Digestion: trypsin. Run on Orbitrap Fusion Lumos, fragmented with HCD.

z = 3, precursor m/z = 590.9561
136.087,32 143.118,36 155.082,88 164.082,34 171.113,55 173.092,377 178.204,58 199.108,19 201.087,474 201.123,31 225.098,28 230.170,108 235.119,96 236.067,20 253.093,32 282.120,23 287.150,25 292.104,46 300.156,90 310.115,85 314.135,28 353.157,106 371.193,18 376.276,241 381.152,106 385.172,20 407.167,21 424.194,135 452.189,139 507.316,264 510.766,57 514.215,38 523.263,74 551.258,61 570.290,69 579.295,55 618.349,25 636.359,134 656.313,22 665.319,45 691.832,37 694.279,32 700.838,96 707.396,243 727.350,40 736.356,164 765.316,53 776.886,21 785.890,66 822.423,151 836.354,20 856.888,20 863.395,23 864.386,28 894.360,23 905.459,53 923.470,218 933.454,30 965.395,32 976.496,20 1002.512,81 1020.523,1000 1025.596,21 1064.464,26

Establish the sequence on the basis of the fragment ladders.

The precursor appears at m/z 590.9561 with charge 3+; its neutral mass is 1769.846 Da.

Starting from water plus a proton (19.018), the y series reads from the C-terminus:
y1 376.276: +357.258 = K(+229.16)
y2 507.316: +131.040 = M
y3 636.359: +129.043 = E
y4 707.396: +71.037 = A
y5 822.423: +115.027 = D
y6 923.470: +101.047 = T
y7 1020.523: +97.053 = P
Interval from the last y ion to the full peptide (MH+): 750.33 = unidentified residues

b ions: N-terminus first, starting mass one proton (1.007):
b2 201.087: +200.080 = a mass that would fit A + E
b3 300.156: +99.069 = V
b4 371.193: +71.037 = A
b? 1064.464: +693.271 = unidentified residues

Joining the ladders at b 371.193 and y 1020.523: 380.15 = unidentified residues

Sequence with mass gaps: <200.080>VA<380.15>PTDAEMK[TMT6plex].

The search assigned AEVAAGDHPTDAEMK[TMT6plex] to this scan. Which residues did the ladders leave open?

Gap 200.080 -> AE (200.080)
Gap 380.15 -> AGDH (380.144)
Its calculated mass is 1769.846 Da, and the precursor gives 1769.846.

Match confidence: confident
Annotation:
376.276 → y1
507.316 → y2
636.359 → y3
707.396 → y4
822.423 → y5
923.470 → y6
1020.523 → y7
510.766 → y7^2
579.295 → y8^2
665.319 → y10^2
700.838 → y11^2
736.356 → y12^2
785.890 → y13^2
201.087 → b2
300.156 → b3
371.193 → b4
1064.464 → b11
618.349 → y3-18
905.459 → y6-18
1002.512 → y7-18
570.290 → y8-18^2
656.313 → y10-18^2
691.832 → y11-18^2
727.350 → y12-18^2
776.886 → y13-18^2
173.092 → a2
143.118 → int VA-28
171.113 → int VA
199.108 → int PT
225.098 → int DH-28
235.119 → int HP
253.093 → int DH
310.115 → int GDH
314.135 → int PTD
381.152 → int AGDH
385.172 → int PTDA
407.167 → int GDHP
514.215 → int PTDAE
230.170 → intact tag